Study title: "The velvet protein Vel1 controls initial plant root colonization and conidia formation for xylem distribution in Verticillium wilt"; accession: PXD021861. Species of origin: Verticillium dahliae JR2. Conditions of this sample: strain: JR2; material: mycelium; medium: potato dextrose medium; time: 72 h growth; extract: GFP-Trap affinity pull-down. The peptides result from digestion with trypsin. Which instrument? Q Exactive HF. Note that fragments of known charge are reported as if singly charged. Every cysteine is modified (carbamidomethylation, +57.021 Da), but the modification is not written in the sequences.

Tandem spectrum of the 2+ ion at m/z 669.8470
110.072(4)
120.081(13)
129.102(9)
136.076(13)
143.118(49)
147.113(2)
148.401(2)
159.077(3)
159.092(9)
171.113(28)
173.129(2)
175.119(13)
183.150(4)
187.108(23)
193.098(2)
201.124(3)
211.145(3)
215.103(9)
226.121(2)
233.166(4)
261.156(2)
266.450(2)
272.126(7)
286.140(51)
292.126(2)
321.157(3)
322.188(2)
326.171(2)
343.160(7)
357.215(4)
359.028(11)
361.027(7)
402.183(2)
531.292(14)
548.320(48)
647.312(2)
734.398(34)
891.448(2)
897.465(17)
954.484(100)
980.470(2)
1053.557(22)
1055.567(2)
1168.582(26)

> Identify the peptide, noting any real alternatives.
1. AVDVGYWPLYR (prob. 99%)

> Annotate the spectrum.
136.076 = imm. Y, 143.118 = a2, 159.092 = imm. W, 171.113 = b2, 175.119 = y1, 183.150 = internal-PL-CO, 187.108 = internal-VD-CO, 211.145 = internal-PL, 215.103 = internal-VD, 272.126 = internal-DVG, 286.140 = b3, 321.157 = y2-NH3, 531.292 = y4-NH3, 548.320 = y4, 734.398 = y5, 897.465 = y6, 954.484 = y7, 1053.557 = y8, 1168.582 = y9

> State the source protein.
Sulfite reductase [NADPH] subunit beta (BJF96_g9088, A0A2J8D6Q7), residues 699 to 709.

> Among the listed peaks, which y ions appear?
y1, y4, y5, y6, y7, y8 and y9.

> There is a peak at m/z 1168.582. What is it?
The peak at m/z 1168.582 is assigned to y9, which represents the last 9 residues (DVGYWPLYR), charge 1+.

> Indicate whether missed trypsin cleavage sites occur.
No.